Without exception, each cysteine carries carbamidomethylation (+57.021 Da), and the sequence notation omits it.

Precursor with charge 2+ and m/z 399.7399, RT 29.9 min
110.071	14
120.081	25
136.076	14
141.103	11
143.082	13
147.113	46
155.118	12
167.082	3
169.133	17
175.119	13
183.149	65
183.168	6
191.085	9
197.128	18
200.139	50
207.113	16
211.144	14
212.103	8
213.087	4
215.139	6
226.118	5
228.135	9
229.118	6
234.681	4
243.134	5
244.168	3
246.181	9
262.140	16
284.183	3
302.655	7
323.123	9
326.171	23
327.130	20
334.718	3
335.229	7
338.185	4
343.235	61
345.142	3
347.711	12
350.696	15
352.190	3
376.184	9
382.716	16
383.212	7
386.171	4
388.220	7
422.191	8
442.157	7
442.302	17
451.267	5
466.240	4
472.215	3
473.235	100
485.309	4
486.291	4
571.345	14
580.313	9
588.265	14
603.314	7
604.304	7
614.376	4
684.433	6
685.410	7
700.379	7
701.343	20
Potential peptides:
#1 NLEVPVK: 0.99
Modified residues: none
Chemical formula: C36H63N9O11
Monoisotopic mass: 797.4647 Da
Explained intensity: 27%
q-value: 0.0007
Measured neutral mass: 797.465 Da
Stretches of unproven order: none
Fragment matches:
y3 343.235
a2 200.139
y1 147.113
EVP internal 326.171
y4 442.302
y5 571.345
b2 228.135
y2 246.181
y6 684.433

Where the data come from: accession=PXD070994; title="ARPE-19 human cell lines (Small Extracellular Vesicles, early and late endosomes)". The origin of the sample is Homo sapiens. The sample: strain: ARPE-19; material: late endosomes; genotype: wild type. Digestion of the proteins employed trypsin. What were the spectra measured on? Q Exactive HF.